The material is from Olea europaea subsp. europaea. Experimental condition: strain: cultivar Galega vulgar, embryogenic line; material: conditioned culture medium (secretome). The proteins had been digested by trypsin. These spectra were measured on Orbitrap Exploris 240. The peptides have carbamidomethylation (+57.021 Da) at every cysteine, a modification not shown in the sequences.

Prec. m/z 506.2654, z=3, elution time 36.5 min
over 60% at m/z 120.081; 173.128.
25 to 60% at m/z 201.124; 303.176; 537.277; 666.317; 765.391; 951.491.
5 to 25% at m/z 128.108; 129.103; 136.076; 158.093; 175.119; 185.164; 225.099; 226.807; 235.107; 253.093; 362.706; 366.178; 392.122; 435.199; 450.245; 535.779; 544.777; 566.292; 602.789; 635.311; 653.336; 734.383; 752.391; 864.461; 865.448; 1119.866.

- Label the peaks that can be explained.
  - immonium F, 120.081
- y1-17, 158.093
- a2, 173.128
- y1, 175.119
- b2, 201.124
- int HS, 225.099
- int SF, 235.107
- int DH, 253.093
- y3, 303.176
- int IDH, 366.178
- y4, 450.245
- y10-18^2+, 535.779
- y5, 537.277
- y10^2+, 544.777
- b5, 566.292
- b6-18, 635.311
- b6, 653.336
- y6, 666.317
- b7-18, 734.383
- b7, 752.391
- y7, 765.391
- y8, 864.461
- y9, 951.491

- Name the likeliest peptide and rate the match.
  SLIDHSVVESFGAR
How sure: 0.99